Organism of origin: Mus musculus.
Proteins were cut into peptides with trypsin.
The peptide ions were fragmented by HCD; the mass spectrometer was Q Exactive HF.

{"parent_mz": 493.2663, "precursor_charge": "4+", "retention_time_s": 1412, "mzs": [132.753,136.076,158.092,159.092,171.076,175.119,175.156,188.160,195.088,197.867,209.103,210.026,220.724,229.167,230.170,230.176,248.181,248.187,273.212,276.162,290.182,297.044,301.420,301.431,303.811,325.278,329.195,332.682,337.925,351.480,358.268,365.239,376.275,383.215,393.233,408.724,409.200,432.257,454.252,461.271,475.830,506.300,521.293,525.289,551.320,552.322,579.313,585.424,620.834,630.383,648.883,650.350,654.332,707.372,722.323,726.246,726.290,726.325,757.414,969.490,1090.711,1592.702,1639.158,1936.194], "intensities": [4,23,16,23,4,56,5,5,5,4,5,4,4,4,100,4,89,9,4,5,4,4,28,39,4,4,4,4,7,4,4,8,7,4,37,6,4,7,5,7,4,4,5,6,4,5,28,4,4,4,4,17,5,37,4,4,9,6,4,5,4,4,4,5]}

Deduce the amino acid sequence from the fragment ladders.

The precursor has m/z 493.2663 and charge 4+, which gives a neutral mass of 1969.036 Da.

y series, C-terminal end first, starting from the mass of water plus a proton (19.018):
y1 175.119: +156.101 = R
y3 383.215: +208.096 = possibly A + H
y4 454.252: +71.037 = A
y5 525.289: +71.037 = A
y6 654.332: +129.043 = E
Subtracting the last y ion from MH+: 1315.71 = a gap of unknown composition

b series (read from the N-terminus; start 1.007, a proton):
b1 393.233: +392.226 = Y with the terminal +229.16
b2 579.313: +186.080 = W
b3 650.350: +71.037 = A
b4 707.372: +57.022 = G

Across the two ladders, b 707.372 to the complement of y 654.332: 609.35 = a gap of unknown composition

Reading, N- to C-terminus: [TMT6plex]-YWAG{609.35}EAA{208.096}R (unresolved stretches are given as masses).

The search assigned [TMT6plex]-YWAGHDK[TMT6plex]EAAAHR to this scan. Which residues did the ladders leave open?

609.35 = HDK[TMT6plex] (calculated 609.344)
208.096 = AH (calculated 208.096)
Whole peptide: calculated 1969.032 Da, measured 1969.036.

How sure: confident, 99%
Fragment matches: 136.076 Imm-Y, 158.092 y1-17, 159.092 Imm-W, 175.119 y1, 230.170 intact tag, 365.239 a1, 383.215 y3, 393.233 b1, 454.252 y4, 506.300 y7^2+, 525.289 y5, 551.320 a2, 579.313 b2, 650.350 b3, 654.332 y6, 707.372 b4